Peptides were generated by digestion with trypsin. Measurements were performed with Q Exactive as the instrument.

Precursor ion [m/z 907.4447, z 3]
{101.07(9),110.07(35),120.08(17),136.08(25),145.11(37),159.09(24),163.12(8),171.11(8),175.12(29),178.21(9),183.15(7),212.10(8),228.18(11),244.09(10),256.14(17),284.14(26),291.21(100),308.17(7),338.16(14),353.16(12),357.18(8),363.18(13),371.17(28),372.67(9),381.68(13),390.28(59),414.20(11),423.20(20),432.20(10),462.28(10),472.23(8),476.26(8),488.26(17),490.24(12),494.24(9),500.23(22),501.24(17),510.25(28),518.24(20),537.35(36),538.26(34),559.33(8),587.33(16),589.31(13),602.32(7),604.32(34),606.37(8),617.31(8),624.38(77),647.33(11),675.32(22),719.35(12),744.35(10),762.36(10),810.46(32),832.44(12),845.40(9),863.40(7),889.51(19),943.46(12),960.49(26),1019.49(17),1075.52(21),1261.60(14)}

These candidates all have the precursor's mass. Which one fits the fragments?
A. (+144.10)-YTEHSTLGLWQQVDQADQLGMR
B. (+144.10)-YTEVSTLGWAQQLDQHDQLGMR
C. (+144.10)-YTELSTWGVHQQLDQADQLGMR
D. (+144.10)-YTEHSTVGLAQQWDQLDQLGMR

Answer: D

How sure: 0.99
Peak identities: 101.07 is imm Q; 110.07 is imm H; 136.08 is imm Y; 145.11 is intact tag; 159.09 is imm W; 171.11 is int GL; 175.12 is y(1); 244.09 is int DQ; 308.17 is b(1); 338.16 is b(4)++; 357.18 is int DQL; 363.18 is y(3); 372.67 is b(5)-H2O++; 381.68 is b(5)++; 414.20 is int DQLG; 423.20 is b(6)-H2O++; 432.20 is b(6)++; 472.23 is y(8)-NH3++; 476.26 is y(4); 501.24 is b(8)-H2O++; 510.25 is b(8)++; 538.26 is b(3); 604.32 is y(5); 675.32 is b(4); 719.35 is y(6); 744.35 is b(5)-H2O; 762.36 is b(5); 832.44 is y(7); 845.40 is b(6)-H2O; 863.40 is b(6); 943.46 is y(8)-NH3; 960.49 is y(8); 1019.49 is b(8); 1075.52 is y(9); 1261.60 is y(10)